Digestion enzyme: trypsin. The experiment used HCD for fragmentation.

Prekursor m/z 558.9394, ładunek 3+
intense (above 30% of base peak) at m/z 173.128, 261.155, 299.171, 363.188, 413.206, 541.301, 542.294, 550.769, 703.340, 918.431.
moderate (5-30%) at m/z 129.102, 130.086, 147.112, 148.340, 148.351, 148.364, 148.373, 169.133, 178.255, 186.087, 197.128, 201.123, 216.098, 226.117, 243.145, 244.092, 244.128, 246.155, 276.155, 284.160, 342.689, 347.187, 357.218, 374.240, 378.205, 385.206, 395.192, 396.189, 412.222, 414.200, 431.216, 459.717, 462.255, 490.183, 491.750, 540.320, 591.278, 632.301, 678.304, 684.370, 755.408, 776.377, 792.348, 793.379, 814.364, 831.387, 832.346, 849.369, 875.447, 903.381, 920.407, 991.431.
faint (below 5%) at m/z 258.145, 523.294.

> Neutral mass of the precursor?
First m/z − 1.00728, then × 3: 1673.796 Da.

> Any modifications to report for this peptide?
No, none to report.

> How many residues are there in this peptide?
Number of residues: 16.

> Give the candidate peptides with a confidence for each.
LKDQQAAAGNSSQDNK (prob. 99%)

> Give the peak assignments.
- y1 +K, 147.112
- y2 +N, 261.155
- y5 +SQD, 591.278
- y6 +S, 678.304
- y7 +N, 792.348
- y8 +G, 849.369
- y9 +A, 920.407
- y10 +A, 991.431
- b3 +LKD, 357.218
- b6 +QQA, 684.370
- b6++, 342.689
- b7 +A, 755.408
- b7++, 378.205
- y1-H2O, 129.102
- y1-NH3, 130.086
- y2-H2O, 243.145
- y2-NH3, 244.128
- y8-NH3, 832.346
- y9-NH3, 903.381

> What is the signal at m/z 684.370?
m/z 684.370 is due to b6, that is, the first 6 residues (LKDQQA), charge 1+.

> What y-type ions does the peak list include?
y1, y2, y5, y6, y7, y8, y9 and y10.

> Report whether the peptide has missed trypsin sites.
missed=1; after K2.